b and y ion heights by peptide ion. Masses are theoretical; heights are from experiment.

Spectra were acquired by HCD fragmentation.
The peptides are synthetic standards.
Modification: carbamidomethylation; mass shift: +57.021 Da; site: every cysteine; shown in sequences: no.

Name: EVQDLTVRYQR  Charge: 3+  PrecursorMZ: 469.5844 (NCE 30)
175.119 6 y(1)
229.118 4 b(2)
303.178 1 y(2)
311.675 3 y(4)^2+
357.177 1 b(3)
361.209 9 y(5)^2+
411.733 34 y(6)^2+
466.241 4 y(3)
468.275 47 y(7)^2+
525.788 85 y(8)^2+
589.817 100 y(9)^2+
622.342 1 y(4)
639.352 5 y(10)^2+

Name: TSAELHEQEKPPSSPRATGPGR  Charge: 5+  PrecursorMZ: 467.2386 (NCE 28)
175.119 3 y(1)
189.087 18 b(2)
320.158 2 b(6)^2+
389.167 4 b(4)
393.879 49 y(12)^3+
406.230 4 y(8)^2+
436.577 3 y(13)^3+
449.746 7 y(9)^2+
487.262 9 y(5)
493.262 5 y(10)^2+
522.278 7 y(15)^3+
541.789 43 y(11)^2+
565.292 23 y(16)^3+
590.315 100 y(12)^2+
610.978 38 y(17)^3+
648.673 23 y(18)^3+
654.363 5 y(13)^2+
691.687 11 y(19)^3+
718.884 4 y(14)^2+

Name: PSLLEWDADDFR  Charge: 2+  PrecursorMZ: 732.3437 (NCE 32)
175.119 23 y(1)
185.092 66 b(2)
298.176 96 b(3)
322.187 97 y(2)
411.260 13 b(4)
437.214 24 y(3)
540.303 16 b(5)
623.278 48 y(5)
640.301 13 y(10)^2+
738.305 34 y(6)
924.385 96 y(7)
1053.427 100 y(8)
1166.511 69 y(9)
1279.595 30 y(10)
1366.627 38 y(11)

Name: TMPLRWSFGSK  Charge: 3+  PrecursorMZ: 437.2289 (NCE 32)
147.113 16 y(1)
233.095 7 b(2)
234.145 11 y(2)
263.137 1 y(5)^2+
291.166 10 y(3)
434.227 3 y(7)^2+
438.235 5 y(4)
490.769 11 y(8)^2+
525.267 2 y(5)
539.296 100 y(9)^2+
599.333 1 b(5)
604.816 2 y(10)^2+
711.346 3 y(6)
867.447 3 y(7)
980.531 4 y(8)

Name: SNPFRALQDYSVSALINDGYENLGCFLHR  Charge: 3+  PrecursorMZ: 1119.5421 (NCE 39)
175.119 80 y(1)
202.082 45 b(2)
299.135 9 b(3)
312.178 43 y(2)
425.262 23 y(3)
515.259 15 b(9)^2+
572.330 24 y(4)
596.791 7 b(10)^2+
602.305 20 b(5)
640.307 14 b(11)^2+
673.342 15 b(6)
732.361 18 y(5)
733.357 11 b(13)^2+
786.426 30 b(7)
789.382 83 y(6)
902.466 35 y(7)
914.484 34 b(8)
1016.509 39 y(8)
1029.511 100 b(9)
1145.552 38 y(9)
1192.575 19 b(10)
1279.607 33 b(11)
1308.615 15 y(10)
1365.637 60 y(11)
1378.675 9 b(12)
1465.707 11 b(13)
1466.682 9 b(26)^2+
1480.664 20 y(12)
1536.744 19 b(14)
1594.707 32 y(13)
1649.828 8 b(15)
1707.791 8 y(14)

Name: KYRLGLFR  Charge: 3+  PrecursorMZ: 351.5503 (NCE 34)
175.119 45 y(1)
218.139 1 y(3)^2+
322.187 9 y(2)
381.243 8 y(6)^2+
435.271 3 y(3)
439.766 1 b(7)^2+
462.774 100 y(7)^2+
492.293 9 y(4)
605.377 11 y(5)

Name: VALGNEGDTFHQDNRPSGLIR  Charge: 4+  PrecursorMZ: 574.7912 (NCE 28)
171.113 37 b(2)
175.119 3 y(1)
284.197 4 b(3)
399.751 1 y(7)^2+
431.565 2 y(11)^3+
456.772 27 y(8)^2+
514.271 4 y(13)^3+
552.613 1 y(14)^3+
571.620 20 y(15)^3+
578.315 7 y(10)^2+
614.634 9 y(16)^3+
641.325 2 b(7)
646.845 9 y(11)^2+
652.649 26 y(17)^3+
671.656 100 y(18)^3+
709.351 77 y(19)^3+
720.379 3 y(12)^2+
733.030 27 y(20)^3+
770.903 6 y(13)^2+
828.416 4 y(14)^2+
856.927 14 y(15)^2+
921.448 4 y(16)^2+
978.470 1 y(17)^2+
1006.980 4 y(18)^2+

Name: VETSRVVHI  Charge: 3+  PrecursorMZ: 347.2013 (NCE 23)
132.102 5 y(1)
229.118 10 b(2)
269.161 13 y(2)
355.719 2 y(6)^2+
406.243 65 y(7)^2+
454.751 1 b(8)^2+
470.764 100 y(8)^2+
573.299 1 b(5)
672.367 18 b(6)
710.431 2 y(6)
771.436 3 b(7)